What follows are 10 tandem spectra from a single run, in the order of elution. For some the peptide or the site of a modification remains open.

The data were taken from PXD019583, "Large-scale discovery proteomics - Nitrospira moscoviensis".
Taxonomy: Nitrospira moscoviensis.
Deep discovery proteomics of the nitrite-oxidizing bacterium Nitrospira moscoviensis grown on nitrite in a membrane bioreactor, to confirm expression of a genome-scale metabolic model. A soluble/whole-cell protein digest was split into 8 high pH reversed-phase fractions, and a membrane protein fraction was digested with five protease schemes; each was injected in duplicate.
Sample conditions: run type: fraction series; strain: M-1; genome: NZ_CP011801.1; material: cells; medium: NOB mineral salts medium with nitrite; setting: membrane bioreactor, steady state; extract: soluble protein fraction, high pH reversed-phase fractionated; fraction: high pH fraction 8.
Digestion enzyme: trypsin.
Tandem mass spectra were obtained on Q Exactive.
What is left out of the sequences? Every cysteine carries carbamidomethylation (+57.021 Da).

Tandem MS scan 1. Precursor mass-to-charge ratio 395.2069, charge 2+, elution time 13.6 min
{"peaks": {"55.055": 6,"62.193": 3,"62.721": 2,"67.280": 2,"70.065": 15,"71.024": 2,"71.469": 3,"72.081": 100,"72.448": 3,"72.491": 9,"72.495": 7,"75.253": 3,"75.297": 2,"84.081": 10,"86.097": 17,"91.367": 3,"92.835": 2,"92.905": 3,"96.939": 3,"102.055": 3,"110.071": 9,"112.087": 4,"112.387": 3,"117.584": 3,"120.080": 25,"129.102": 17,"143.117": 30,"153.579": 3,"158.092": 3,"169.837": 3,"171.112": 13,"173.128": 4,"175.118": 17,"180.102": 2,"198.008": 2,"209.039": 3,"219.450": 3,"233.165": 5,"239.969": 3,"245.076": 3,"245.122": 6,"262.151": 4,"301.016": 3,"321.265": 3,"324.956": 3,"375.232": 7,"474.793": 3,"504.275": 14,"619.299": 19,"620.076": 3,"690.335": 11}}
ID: VADELSR 99%
Calculated mass: 788.4028 Da
Bond coverage: 6 of 6
Observed mass: 788.399 Da
Annotation:
Imm-V	72.081
Imm-L/I	86.097
Imm-E	102.055
Imm-R-17	112.087
a2	143.117
y1-17	158.092
b2	171.112
y1	175.118
internal DE	245.076
y2-17	245.122
y2	262.151
y3	375.232
y4	504.275
y5	619.299
y6	690.335

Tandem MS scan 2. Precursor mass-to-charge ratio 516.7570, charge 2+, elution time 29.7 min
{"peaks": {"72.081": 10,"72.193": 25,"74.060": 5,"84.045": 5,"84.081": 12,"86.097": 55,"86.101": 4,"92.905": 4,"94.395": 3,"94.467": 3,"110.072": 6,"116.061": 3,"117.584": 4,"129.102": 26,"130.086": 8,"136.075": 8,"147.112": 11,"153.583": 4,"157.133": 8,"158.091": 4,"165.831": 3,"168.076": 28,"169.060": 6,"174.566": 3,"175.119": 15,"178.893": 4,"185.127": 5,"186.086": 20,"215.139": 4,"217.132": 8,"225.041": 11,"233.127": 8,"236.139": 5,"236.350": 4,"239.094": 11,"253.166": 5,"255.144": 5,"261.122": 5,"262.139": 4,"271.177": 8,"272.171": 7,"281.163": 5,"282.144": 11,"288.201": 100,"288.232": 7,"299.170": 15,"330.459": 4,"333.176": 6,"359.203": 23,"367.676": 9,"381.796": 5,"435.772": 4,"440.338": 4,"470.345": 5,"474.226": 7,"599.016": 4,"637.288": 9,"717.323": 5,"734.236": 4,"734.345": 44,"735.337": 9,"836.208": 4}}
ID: QGIPYDSPR 99%
Calculated mass: 1031.5036 Da
Bond coverage: 7 of 8
Observed mass: 1031.499 Da
Annotation:
Imm-Q-17	84.045
Imm-L/I	86.097
Imm-Y	136.075
a2	158.091
b2-18	168.076
b2-17	169.060
y1	175.119
b2	186.086
internal PY-28	233.127
y2-17	255.144
internal PY	261.122
a3	271.177
y2	272.171
b3-18	281.163
b3-17	282.144
b3	299.170
y3	359.203
y6^2	367.676
y4	474.226
y5	637.288
y6-17	717.323
y6	734.345

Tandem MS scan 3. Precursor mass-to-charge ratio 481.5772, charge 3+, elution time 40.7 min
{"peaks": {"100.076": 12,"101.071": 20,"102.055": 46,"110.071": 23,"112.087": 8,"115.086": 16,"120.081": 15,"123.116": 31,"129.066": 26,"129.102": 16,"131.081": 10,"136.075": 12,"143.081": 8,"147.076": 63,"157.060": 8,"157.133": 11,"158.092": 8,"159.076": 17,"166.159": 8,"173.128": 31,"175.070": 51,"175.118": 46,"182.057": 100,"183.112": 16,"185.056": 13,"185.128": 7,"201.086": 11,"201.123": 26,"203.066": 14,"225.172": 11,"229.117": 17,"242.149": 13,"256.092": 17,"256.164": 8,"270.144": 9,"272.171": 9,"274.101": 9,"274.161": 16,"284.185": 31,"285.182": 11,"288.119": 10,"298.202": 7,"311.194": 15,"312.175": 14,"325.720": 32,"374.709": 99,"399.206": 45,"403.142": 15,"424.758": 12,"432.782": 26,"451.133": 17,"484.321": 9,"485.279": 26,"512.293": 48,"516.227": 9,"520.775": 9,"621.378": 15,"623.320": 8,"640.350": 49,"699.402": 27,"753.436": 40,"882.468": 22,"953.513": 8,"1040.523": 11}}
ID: SSLDSAELQLSHR 99%
Calculated mass: 1441.7161 Da
Bond coverage: 10 of 12
Observed mass: 1441.710 Da
Annotation:
Imm-Q	101.071
Imm-E	102.055
Imm-H	110.071
Imm-R-17	112.087
a2	147.076
b2-18	157.060
y1-17	158.092
b2	175.070
y1	175.118
internal DSA-18	256.092
b3-18	270.144
internal DSA	274.101
internal SAE	288.119
y2	312.175
y3	399.206
internal DSAE	403.142
y4	512.293
y9^2	520.775
y5-17	623.320
y5	640.350
y6	753.436
y7	882.468
y8	953.513

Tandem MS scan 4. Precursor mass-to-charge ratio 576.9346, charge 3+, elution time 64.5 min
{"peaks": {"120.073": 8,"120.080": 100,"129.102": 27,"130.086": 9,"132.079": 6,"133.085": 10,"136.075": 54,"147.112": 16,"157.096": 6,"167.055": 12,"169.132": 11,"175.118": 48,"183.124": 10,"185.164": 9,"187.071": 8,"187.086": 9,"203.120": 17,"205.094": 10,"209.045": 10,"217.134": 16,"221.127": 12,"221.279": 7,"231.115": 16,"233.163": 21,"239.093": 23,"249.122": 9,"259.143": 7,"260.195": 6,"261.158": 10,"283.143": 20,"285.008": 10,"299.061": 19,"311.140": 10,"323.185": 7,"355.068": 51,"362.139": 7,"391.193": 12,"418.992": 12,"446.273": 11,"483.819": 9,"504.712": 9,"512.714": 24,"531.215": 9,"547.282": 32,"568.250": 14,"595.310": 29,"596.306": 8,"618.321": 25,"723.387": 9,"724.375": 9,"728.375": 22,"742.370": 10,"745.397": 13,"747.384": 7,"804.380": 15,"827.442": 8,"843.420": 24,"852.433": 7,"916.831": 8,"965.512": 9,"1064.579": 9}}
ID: IMTEMATFGEAGVSER 90%
Calculated mass: 1727.7859 Da
Bond coverage: 5 of 15
Observed mass: 1727.782 Da
Annotation:
Imm-F	120.080
y1	175.118
a2	217.134
internal MTE	362.139
y3	391.193
y5	547.282
y6	618.321
y8	804.380
Likely also present: FGVQVMVLESGPHVAR (3+, m/z 575.97): b2 205.094, y7 723.387, y8 852.433, y9 965.512, y10 1064.579

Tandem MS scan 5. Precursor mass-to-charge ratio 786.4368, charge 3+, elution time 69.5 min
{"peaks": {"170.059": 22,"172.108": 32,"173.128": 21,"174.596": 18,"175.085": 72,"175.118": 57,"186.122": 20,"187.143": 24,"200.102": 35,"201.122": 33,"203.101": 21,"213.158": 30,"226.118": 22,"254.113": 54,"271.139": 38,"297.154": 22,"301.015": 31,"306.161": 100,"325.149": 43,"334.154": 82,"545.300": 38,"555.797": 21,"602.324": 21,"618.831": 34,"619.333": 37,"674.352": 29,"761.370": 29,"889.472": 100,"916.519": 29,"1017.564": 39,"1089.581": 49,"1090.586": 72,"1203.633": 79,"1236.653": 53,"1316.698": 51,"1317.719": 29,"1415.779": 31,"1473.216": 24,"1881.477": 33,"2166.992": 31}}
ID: QAAASTVTVLVLGETGTGKEVVAR 90%
Calculated mass: 2356.2962 Da
Bond coverage: 7 of 23
Observed mass: 2356.289 Da
Annotation:
a2	172.108
y1	175.118
b2	200.102
b3-17	254.113
b3	271.139
b4-17	325.149
y12^2	602.324
y9	916.519
y10	1017.564
y12	1203.633
y14	1415.779

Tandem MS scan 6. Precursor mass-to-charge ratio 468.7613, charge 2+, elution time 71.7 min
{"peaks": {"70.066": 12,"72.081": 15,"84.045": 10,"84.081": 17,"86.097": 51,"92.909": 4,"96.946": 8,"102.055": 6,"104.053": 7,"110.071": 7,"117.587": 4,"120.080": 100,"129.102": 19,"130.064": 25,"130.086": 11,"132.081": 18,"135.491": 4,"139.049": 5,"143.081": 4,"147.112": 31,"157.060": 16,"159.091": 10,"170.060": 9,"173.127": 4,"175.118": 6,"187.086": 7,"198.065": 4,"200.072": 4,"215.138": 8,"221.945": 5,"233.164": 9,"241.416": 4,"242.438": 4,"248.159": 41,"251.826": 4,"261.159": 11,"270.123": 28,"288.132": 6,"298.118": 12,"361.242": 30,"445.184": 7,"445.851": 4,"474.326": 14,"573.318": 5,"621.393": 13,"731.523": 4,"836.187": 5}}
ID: EWFLLTK 99%
Calculated mass: 935.5117 Da
Bond coverage: 5 of 6
Observed mass: 935.508 Da
Annotation:
Imm-E-18	84.045
Imm-K-17	84.081
Imm-L/I	86.097
a1	102.055
Imm-F	120.080
y1-18	129.102
y1-17	130.086
y1	147.112
Imm-W	159.091
internal LT	215.138
internal FL-28	233.164
y2	248.159
internal FL	261.159
a2	288.132
b2-18	298.118
y3	361.242
b3-18	445.184
y4	474.326
y5	621.393

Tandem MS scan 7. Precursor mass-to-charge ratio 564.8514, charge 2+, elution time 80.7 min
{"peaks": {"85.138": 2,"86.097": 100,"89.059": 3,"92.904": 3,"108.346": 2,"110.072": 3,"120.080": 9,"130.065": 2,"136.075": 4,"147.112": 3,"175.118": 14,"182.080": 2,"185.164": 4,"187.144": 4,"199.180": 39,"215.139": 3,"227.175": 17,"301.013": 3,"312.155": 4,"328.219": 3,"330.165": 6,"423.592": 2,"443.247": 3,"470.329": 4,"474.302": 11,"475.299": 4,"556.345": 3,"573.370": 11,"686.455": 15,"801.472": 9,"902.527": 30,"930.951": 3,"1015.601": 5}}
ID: ILTDLVSLVR 99%
Calculated mass: 1127.6914 Da
Bond coverage: 7 of 9
Observed mass: 1127.688 Da
Annotation:
Imm-L/I	86.097
y1	175.118
internal LT-28	187.144
a2	199.180
internal LT	215.139
b2	227.175
internal LTD-18	312.155
b3	328.219
internal LTD	330.165
b4	443.247
y4	474.302
precursor-17^2	556.345
y5	573.370
y6	686.455
y7	801.472
y8	902.527
y9	1015.601

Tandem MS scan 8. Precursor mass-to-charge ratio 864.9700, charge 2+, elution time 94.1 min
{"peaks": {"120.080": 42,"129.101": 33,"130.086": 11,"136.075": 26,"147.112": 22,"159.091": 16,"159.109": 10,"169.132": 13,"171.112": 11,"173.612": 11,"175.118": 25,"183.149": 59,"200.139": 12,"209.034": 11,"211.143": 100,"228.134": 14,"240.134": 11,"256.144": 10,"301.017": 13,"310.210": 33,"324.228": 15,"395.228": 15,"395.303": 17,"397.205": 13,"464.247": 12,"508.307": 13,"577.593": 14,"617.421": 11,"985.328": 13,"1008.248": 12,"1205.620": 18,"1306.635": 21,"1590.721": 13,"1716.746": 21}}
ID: IPLVTGDEPIADIFTK 90%
Calculated mass: 1727.9346 Da
Bond coverage: 7 of 15
Observed mass: 1727.925 Da
Annotation:
Imm-F	120.080
y1-18	129.101
y1-17	130.086
y1	147.112
a2	183.149
b2	211.143
internal PLV	310.210
b3	324.228
y3	395.228
internal PIAD	397.205
y4	508.307
y11	1205.620
y12	1306.635

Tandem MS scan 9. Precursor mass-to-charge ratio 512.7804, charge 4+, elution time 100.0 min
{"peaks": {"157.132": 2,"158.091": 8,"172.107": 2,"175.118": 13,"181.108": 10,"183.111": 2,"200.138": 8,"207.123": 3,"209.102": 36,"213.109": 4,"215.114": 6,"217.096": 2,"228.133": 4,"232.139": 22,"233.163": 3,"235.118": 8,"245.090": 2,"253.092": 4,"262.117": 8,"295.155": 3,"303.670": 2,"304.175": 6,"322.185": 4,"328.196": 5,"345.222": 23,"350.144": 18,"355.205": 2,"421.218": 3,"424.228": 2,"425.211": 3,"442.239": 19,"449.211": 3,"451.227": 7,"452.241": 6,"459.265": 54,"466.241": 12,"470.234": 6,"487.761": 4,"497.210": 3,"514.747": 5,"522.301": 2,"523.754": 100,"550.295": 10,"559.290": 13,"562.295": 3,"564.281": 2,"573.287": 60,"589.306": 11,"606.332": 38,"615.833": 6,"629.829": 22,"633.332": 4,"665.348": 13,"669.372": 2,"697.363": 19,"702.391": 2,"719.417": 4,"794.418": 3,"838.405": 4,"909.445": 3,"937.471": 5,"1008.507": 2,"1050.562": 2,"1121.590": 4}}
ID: HALEVFPHDVLALFNLGR 99%
Calculated mass: 2047.1003 Da
Bond coverage: 16 of 17
Observed mass: 2047.092 Da
Annotation:
y1-17	158.091
y1	175.118
a2	181.108
internal NL-28	200.138
internal PH-28	207.123
b2	209.102
y2-17	215.114
internal NL	228.133
y2	232.139
internal PH	235.118
internal HD	253.092
internal FN	262.117
y5-17^2	295.155
y5^2	303.670
b3-18	304.175
b3	322.185
y3-17	328.196
y3	345.222
internal PHD	350.144
y4-17	442.239
internal PHDV	449.211
b4	451.227
y4	459.265
b8^2	466.241
internal FPHD	497.210
b9-18^2	514.747
a5	522.301
b9^2	523.754
b5	550.295
internal PHDVL	562.295
b10-18^2	564.281
b10^2	573.287
y5-17	589.306
y5	606.332
b11^2	629.829
internal PHDVLA	633.332
b12^2	665.348
a6	669.372
b6	697.363
y6-17	702.391
y6	719.417
b7	794.418

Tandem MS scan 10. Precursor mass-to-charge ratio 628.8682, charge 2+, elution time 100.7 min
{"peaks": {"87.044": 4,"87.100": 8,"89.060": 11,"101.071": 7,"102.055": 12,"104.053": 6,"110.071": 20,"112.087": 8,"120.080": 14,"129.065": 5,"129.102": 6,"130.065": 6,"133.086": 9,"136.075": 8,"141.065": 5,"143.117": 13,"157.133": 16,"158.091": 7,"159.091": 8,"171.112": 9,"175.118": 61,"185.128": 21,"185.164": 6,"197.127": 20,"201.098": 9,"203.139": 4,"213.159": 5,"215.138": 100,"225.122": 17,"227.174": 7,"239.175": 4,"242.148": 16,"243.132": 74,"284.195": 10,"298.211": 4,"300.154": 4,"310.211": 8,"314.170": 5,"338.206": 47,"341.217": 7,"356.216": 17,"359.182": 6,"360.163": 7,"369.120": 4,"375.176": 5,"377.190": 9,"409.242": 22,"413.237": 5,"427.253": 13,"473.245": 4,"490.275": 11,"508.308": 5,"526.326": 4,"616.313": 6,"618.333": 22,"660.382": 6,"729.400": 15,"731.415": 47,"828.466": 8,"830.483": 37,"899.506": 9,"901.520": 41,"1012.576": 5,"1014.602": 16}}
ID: ELGLSRVGLANK 40%
Observed mass: 1255.722 Da
Annotation:
a1	102.055
Imm-R-17	112.087
y1-18	129.102
a2	215.138
b2-18	225.122
internal GLA	242.148
b2	243.132
internal LGL	284.195
b3	300.154
internal VGLA	341.217
b4	413.237
b10-17^2	490.275
y10	1014.602